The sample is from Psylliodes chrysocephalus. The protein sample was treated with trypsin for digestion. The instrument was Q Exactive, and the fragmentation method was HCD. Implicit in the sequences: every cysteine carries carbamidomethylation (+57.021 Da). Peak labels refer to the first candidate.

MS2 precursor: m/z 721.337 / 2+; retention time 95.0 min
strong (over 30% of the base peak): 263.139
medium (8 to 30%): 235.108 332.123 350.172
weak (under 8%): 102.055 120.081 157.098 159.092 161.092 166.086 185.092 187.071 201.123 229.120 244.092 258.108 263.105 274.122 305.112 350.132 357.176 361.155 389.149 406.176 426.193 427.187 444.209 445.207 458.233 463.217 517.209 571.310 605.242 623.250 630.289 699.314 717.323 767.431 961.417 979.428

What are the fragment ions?
166.09 y1+ +F
263.14 y2+ +P
350.17 y3+ +S
263.11 b2+ +DF
350.13 b3+ +S
463.22 b4+ +I
623.25 b5+ +C
979.43 b8+ +LDQ
332.12 b3-H2O+
445.21 b4-H2O+
605.24 b5-H2O+
961.42 b8-H2O+
235.11 a2+
157.10 internal SP-CO
185.09 internal SP
201.12 internal SI
229.12 internal LD
244.09 internal DQ
274.12 internal IC
357.18 internal LDQ
361.16 internal SIC
389.15 internal CLD
444.21 internal DQLS
517.21 internal CLDQ
120.08 imm F

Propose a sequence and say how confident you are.
DFSICLDQLSPF [very high, 99%]

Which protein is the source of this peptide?
Apolipophorin (PSYICH_LOCUS3168, A0A9P0CET2), residues 942 to 953.

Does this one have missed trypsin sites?
There are none.

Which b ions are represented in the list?
b2, b3, b4, b5 and b8.

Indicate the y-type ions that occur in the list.
y1, y2 and y3.